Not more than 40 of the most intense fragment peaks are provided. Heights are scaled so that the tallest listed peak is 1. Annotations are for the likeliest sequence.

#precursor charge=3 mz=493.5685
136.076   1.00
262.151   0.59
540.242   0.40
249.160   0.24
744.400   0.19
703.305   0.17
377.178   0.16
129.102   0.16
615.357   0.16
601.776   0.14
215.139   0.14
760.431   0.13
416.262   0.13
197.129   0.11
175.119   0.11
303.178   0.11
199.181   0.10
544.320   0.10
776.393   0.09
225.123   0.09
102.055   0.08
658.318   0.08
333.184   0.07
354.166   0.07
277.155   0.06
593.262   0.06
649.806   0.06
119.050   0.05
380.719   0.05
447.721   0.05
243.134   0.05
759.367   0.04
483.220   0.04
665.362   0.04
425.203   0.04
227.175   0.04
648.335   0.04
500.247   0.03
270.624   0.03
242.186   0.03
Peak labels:
175.119	y1 +R
262.151	y2 +S
377.178	y3 +D
540.242	y4 +Y
270.624	y4++
703.305	y5 +Y
601.776	y9++
658.318	y10++ +L
277.155	b2 +YL
648.335	b5 +KEN
776.393	b6 +Q
593.262	y9-NH3++
649.806	y10-NH3++
759.367	b6-NH3
249.160	a2
242.186	LK internal
500.247	KENQ internal
102.055	immonium E
136.076	immonium Y
First choice: YLKENQYYDSR
Confidence in the match: 99%
Close rivals: none found
Chemical formula: C66H95N17O22; Theoretical neutral mass: 1477.6838 Da; Error: -0.1 ppm; Matched intensity: 64%; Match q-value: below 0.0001
Probably co-isolated: ELEAQIQR, 2+, precursor 493.77. Ions: b2 243.134, y2 303.178, y3 416.262, y4 544.320, y5 615.357, y6 744.400

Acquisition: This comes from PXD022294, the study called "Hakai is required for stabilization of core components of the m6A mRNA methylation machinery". The origin of the sample is Drosophila melanogaster. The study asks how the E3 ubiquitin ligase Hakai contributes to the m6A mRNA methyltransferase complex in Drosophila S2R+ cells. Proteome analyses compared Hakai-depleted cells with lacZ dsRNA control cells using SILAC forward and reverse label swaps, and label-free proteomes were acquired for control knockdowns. Conditions of this sample: strain: S2R+; material: cells; genotype: control knockdown (lacZ dsRNA). Protease: trypsin. The spectra come from Q Exactive Plus, and fragmentation was by HCD.